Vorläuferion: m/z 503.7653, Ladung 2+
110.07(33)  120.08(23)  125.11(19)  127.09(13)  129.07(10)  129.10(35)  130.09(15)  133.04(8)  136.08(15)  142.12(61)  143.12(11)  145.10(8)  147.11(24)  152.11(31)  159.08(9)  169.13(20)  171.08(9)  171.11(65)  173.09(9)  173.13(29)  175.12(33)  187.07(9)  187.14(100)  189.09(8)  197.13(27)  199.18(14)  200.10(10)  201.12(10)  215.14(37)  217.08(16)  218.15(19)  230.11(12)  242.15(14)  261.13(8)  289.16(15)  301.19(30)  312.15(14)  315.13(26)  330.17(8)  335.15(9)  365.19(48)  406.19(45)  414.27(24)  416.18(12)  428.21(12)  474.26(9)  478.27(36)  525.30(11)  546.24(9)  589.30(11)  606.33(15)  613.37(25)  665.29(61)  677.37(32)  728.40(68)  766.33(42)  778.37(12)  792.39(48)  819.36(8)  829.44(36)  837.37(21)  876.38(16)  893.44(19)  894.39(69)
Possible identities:
- LTDAQIM[Oxidation]AK, 99%
Modifications: oxidation on M7 | Calculated mass: 1005.5165 Da | Cleavages seen: 8 of 8 | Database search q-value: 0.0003
Annotation:
129.10,y1-H2O
130.09,y1-NH3
147.11,y1
187.14,a2
197.13,b2-H2O
201.12,y2-NH3
215.14,b2
218.15,y2
301.19,y3-CH4SO
312.15,b3-H2O
315.13,int DAQ
330.17,b3
365.19,y3
414.27,y4-CH4SO
416.18,int TDAQ
428.21,int DAQI
478.27,y4
589.30,y5-NH3
606.33,y5
613.37,y6-CH4SO
677.37,y6
728.40,y7-CH4SO
792.39,y7
829.44,y8-CH4SO
893.44,y8

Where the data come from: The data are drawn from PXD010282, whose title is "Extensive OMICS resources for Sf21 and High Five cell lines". The study covers Spodoptera frugiperda and Trichoplusia ni. Recorded for this sample: strain: Sf21; material: cells; extract: tryptic peptides, high pH reversed-phase prefractionated; method: MaxQuant Andromeda peak list, HCD FTMS. The enzyme used for digestion was trypsin. Multiply charged fragments may be listed at their singly charged m/z, since the data were charge-deconvoluted.